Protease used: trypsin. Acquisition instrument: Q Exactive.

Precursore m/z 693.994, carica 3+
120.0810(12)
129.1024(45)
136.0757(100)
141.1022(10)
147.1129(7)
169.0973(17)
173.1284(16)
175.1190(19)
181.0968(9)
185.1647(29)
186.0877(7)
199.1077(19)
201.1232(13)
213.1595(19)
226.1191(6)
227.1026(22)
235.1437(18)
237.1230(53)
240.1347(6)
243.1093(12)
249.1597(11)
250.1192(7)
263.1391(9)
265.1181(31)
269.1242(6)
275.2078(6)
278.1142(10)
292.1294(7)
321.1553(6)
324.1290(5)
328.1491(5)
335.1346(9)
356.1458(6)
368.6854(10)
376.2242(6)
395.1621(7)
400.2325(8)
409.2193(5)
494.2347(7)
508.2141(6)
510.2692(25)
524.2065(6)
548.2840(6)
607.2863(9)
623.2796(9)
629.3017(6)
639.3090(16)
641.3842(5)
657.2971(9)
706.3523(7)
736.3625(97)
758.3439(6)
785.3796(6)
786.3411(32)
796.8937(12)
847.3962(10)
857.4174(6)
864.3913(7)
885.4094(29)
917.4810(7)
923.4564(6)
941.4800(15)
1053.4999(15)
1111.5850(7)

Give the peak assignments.
y1 175.1190, y3 409.2193, y4 510.2692, y5 639.3090, y6 736.3625, y6²⁺ 368.6854, b2 263.1391, b6 657.2971, b7 786.3411, b8 885.4094, b10 1053.4999, y2-NH3 321.1553, y7-NH3 847.3962, a2 235.1437, a6 629.3017, a7 758.3439, a8 857.4174, int. PA-CO 141.1022, int. PA 169.0973, int. PE-CO 199.1077, int. QP 226.1191, int. PE 227.1026, int. YQ 292.1294, int. GHE 324.1290, int. PET 328.1491, Imm-Y 136.0757

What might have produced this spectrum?
VYEAGHEVPAYQPETAYR (99%)
Likely also present: NYGIGQDIQPQR/2 at m/z 694.85, with b2 278.1142, b3 335.1346, y3 400.2325, y8 941.4800, y10 1111.5850